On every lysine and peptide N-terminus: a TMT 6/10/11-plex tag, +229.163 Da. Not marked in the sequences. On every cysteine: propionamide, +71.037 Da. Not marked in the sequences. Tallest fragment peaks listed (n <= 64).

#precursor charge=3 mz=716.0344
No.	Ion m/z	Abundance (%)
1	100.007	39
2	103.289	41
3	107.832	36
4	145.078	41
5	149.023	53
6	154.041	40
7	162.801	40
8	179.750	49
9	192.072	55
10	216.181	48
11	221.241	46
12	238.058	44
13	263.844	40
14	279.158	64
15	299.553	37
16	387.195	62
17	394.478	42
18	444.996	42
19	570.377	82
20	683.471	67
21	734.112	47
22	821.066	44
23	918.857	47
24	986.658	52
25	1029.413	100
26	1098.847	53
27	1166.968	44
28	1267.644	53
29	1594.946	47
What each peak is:
387.195	y3-H2O
570.377	b3
683.471	b4
1029.413	y7
Suggested sequence: INLIYGTICEFCTER
Chance of being right: 60%
Could also be: nothing close
Neutral mass: 2145.081 Da

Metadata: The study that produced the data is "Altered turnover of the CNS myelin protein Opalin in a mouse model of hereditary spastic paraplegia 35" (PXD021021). The sample derives from Mus musculus. The sample: material: brain myelin; mixed conditions: wild type and FA2H knockout at 6, 13 and 17 months. Digestion: trypsin. For these measurements the instrument was LTQ Orbitrap Velos. Peaks come from MaxQuant's processed lists, in which most multiply charged fragments are given as 1+.